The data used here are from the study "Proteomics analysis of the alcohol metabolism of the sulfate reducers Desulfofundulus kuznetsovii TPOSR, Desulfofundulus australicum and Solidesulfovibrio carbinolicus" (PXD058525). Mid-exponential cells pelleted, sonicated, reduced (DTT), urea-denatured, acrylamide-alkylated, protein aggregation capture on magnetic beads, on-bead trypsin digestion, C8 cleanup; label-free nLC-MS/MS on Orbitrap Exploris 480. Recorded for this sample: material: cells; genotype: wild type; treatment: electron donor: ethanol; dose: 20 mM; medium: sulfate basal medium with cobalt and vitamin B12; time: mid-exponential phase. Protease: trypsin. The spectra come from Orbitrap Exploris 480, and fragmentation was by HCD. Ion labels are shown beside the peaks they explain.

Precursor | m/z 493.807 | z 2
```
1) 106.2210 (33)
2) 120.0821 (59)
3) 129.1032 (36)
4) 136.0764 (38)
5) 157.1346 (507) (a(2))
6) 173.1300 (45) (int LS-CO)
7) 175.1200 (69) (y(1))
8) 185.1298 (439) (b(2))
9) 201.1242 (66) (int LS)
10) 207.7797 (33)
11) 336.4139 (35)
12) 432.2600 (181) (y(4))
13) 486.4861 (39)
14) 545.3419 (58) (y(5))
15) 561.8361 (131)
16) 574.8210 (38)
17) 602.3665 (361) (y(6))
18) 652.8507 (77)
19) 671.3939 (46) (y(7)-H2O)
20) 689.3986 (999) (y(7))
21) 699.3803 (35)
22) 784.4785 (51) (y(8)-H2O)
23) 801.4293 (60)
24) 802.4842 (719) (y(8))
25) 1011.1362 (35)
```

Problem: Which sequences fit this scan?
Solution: ALLSGLGLSR 0.99